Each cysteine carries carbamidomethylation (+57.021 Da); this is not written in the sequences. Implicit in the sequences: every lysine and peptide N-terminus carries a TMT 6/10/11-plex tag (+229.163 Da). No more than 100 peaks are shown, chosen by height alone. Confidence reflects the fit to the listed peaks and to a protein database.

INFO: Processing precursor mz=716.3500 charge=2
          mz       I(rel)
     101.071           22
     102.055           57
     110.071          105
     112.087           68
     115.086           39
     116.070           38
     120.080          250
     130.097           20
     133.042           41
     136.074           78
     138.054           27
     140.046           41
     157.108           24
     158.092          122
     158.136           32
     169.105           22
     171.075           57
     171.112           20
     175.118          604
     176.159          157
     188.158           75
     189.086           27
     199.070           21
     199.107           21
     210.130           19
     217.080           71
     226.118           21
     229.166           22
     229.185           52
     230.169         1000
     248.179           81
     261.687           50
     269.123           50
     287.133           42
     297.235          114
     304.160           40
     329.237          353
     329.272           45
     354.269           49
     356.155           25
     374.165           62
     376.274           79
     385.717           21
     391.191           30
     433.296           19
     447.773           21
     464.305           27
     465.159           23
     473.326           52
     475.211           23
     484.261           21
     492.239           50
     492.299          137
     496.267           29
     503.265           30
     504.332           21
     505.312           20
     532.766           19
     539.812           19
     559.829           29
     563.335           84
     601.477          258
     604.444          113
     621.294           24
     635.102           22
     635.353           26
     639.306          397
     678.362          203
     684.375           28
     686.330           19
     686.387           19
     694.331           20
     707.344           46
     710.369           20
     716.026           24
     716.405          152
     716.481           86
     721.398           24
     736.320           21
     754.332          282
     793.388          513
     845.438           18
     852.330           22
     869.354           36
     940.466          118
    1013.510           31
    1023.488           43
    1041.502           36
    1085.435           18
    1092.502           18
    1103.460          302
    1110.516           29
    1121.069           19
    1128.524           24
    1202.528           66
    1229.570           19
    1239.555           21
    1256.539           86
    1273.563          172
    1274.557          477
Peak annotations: 175.118 -> y1, 304.160 -> y2, 391.191 -> y3, 492.239 -> y4, 639.306 -> y5, 754.332 -> y6, 869.354 -> y7, 1103.460 -> y9, 329.237 -> b1, 492.299 -> b2, 563.335 -> b3, 678.362 -> b4, 793.388 -> b5, 1041.502 -> b7, 1128.524 -> b8, 157.108 -> y1-H2O, 158.092 -> y1-NH3, 287.133 -> y2-NH3, 374.165 -> y3-NH3, 475.211 -> y4-NH3, 621.294 -> y5-H2O, 736.320 -> y6-H2O, 852.330 -> y7-NH3, 1023.488 -> b7-H2O, 1110.516 -> b8-H2O, 1239.555 -> b9-H2O, 464.305 -> a2, 1013.510 -> a7, 707.344 -> precursor-H2O²⁺, 171.075 -> int(TS-H2O), 189.086 -> int(TS), 199.070 -> int(SE-H2O), 217.080 -> int(SE), 465.159 -> int(YADD), 102.055 -> immonium E, 112.087 -> immonium R-NH3, 120.080 -> immonium F, 136.074 -> immonium Y, 230.169 -> cleaved tag
ID: VYADDFTSER
Assignment confidence: near certain
Mods: only the fixed ones; Calculated mass: 1430.6881 Da; Share of listed intensity explained: 61%; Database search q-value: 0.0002; Measured neutral mass: 1430.685 Da; Residues whose order the peaks leave open: none

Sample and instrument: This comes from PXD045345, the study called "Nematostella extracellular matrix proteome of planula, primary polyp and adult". The analysed material came from Nematostella vectensis. Experimental condition: material: decellularized mesoglea (extracellular matrix). The digesting enzyme was trypsin. Acquired on Q Exactive.